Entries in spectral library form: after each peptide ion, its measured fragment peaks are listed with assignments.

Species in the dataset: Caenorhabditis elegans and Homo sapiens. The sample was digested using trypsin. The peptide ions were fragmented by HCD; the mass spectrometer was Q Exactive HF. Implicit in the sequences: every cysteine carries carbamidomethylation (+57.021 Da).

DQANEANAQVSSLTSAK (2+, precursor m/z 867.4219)
120.0810[73]
129.0657[68]
129.1024[119] <y1-H2O>
130.0499[48]
130.0862[74] <y1-NH3>
133.0608[295]
136.0617[75]
136.0753[75]
147.0759[94]
147.1127[193] <y1>
152.0566[68]
159.0768[47] <int(SA)>
186.0870[137] <int(AN)>
201.1230[63] <y2-NH3>
216.0977[129] <a2>
218.1497[128] <y2>
219.0806[55]
226.0822[187] <b2-H2O>
227.0668[168] <b2-NH3>
244.0928[1000] <b2>
246.1443[117]
257.1241[48] <int(ANA)>
270.1091[69]
275.1705[77]
280.0929[48]
290.1156[55]
297.1205[165] <b3-H2O>
298.1028[131] <b3-NH3>
305.1833[195] <y3>
315.1306[521] <b3>
315.1708[82]
369.1417[82]
384.1480[58]
386.1663[76] <int(ANEA)>
406.2286[272] <y4>
412.1433[86] <b4-NH3>
423.2432[75]
429.1721[96] <b4>
459.1699[57]
483.1841[80]
519.3192[71] <y5>
523.1723[55]
541.1887[47] <b5-NH3>
554.2839[60]
558.2147[179] <b5>
582.3024[92]
585.3862[53]
606.3429[120] <y6>
612.2267[68] <b6-NH3>
693.3791[471] <y7>
769.4634[76]
792.4463[277] <y8>
814.3284[66] <b8>
849.4136[53]
903.4728[89] <y9-NH3>
920.5176[230] <y9>
991.5502[297] <y10>
992.5311[62]
1070.5360[50]
1105.5903[316] <y11>
1176.6233[383] <y12>
1305.6692[160] <y13>
1419.7053[157] <y14>
1490.7266[101] <y15>
P(correct): 0.99

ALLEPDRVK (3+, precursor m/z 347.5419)
74.0607[16] <y1^2>
84.0451[38] <immonium E-H2O>
84.0815[85] <immonium K-NH3>
86.0971[1000] <immonium L/I>
101.0715[16]
102.0555[66] <immonium E>
102.0918[23]
110.0717[24]
115.0874[58]
116.0708[17]
120.0810[58]
125.0965[28]
129.1025[134] <y1-H2O>
130.0868[94] <y1-NH3>
136.0759[270]
141.0658[33]
142.1229[16]
143.0820[22]
147.1130[192] <y1>
157.1337[496] <a2>
158.0928[17]
173.1291[19]
175.1191[125]
183.1490[60]
185.1285[115] <b2>
197.1291[84]
199.1802[96] <int(LL-CO)>
201.1229[22]
204.1348[23]
210.0533[31]
213.0331[78]
215.1392[375] <int(LE-CO)>
225.1234[18] <int(LE-H2O)>
226.1378[16]
227.1759[37] <int(LL)>
235.1438[46]
243.1337[99] <int(LE)>
246.1829[47] <y2>
248.1607[22]
260.1499[54]
260.1972[16]
274.1874[25]
288.2037[84]
292.1292[22]
298.6796[16] <y5-H2O^2>
307.6845[290] <y5^2>
329.9594[22]
363.2021[130] <y6-H2O^2>
369.1884[54] <int(PDR)>
402.2822[70] <y3>
431.3070[29]
451.2685[90]
480.2202[27]
481.0175[17]
483.2875[16]
486.2681[74]
517.3116[59] <y4>
530.3745[17]
551.3050[25]
596.3510[37] <y5-H2O>
597.3408[28] <y5-NH3>
614.3629[396] <y5>
725.3939[20] <y6-H2O>
743.4116[45] <y6>
P(correct): 0.99

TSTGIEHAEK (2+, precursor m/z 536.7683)
84.0450[78] <immonium E-H2O>
84.0814[157] <immonium K-NH3>
86.0971[231] <immonium L/I>
87.0558[76]
88.0400[90]
99.0557[47]
102.0555[91] <immonium E>
110.0716[140] <immonium H>
116.0710[82]
129.1025[371] <y1-H2O>
130.0864[155] <y1-NH3>
136.0755[40]
141.0662[92]
143.0816[169]
147.1129[507] <y1>
158.0926[203]
159.0770[48]
161.0922[343] <a2>
167.0810[47]
169.0605[42]
171.0765[118] <b2-H2O>
173.0924[44]
175.1191[125]
178.0498[37]
185.0925[59]
186.0871[139]
189.0869[190] <b2>
196.0605[99]
209.1043[53]
213.0870[120]
242.1865[58]
243.1099[43]
244.1649[76]
258.1443[53] <y2-H2O>
259.0745[227]
260.1971[336]
267.1086[36]
272.1252[42] <b3-H2O>
277.0853[422]
299.0618[67]
315.1295[38]
326.1723[52]
338.1438[48] <int(EHA)>
343.2368[51]
344.1642[56]
347.1948[60] <y3>
386.2396[44]
390.1684[71]
392.2031[37] <y7^2>
407.2321[67]
433.7227[96] <y8-H2O^2>
442.7286[82] <y8^2>
445.2560[43]
454.2666[610]
459.7192[59]
472.2769[1000]
484.2503[112] <y4>
508.2519[55]
518.2650[416]
609.2980[37]
613.2939[98] <y5>
726.3852[46] <y6>
783.4009[173] <y7>
884.4496[112] <y8>
P(correct): 0.99